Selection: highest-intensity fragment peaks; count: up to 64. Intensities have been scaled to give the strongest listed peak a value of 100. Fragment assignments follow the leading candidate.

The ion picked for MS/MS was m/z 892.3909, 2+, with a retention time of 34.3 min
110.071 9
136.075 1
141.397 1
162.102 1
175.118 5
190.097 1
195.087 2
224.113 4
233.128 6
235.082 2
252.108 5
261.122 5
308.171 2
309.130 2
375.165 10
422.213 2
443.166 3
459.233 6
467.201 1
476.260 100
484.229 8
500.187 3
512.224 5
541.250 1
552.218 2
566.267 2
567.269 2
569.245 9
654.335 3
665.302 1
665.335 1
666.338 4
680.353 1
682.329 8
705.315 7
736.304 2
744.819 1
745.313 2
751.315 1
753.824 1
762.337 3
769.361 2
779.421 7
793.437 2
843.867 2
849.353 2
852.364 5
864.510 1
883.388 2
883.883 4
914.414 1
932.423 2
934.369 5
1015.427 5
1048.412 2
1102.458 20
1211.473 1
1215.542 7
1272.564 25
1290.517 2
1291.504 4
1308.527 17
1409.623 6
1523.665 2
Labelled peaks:
110.071 immonium H
136.075 immonium Y
175.118 y1
195.087 internal HG
224.113 internal NH-CO
233.128 a2
252.108 internal NH
261.122 b2
308.171 internal HGI
309.130 internal NHG
375.165 b3
422.213 internal NHGI
459.233 y4-NH3
476.260 y4
484.229 a4
512.224 b4
541.250 a5
552.218 b5-NH3
569.245 b5
654.335 a6
665.302 b6-NH3
682.329 b6
705.315 y12++
751.315 y6
753.824 y13-NH3++
762.337 y13++
769.361 b7
843.867 y14++
852.364 y7
883.388 prec-H2O++
883.883 prec-NH3++
914.414 b8-H2O
932.423 b8
1015.427 y8
1102.458 y9
1215.542 y10
1272.564 y11
1290.517 b11-H2O
1291.504 b11-NH3
1308.527 b11
1409.623 y12
1523.665 y13
Rank 1: PYNHGISYTC(+57.02)DPGFR
Certainty: 90%
Alternative assignments: none
Modified residues: carbamidomethylation on C10
Formula: C79H110N22O24S
Calculated mass: 1782.7784 Da
Intensity explained: 87%
Bond coverage: 11 of 14
Precursor neutral mass: 1782.767 Da

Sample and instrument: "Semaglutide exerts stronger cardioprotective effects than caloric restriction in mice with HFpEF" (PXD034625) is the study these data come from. Sample species: Mus musculus. The sample: material: blood plasma. Protein digestion was performed with trypsin. Fragmentation by HCD.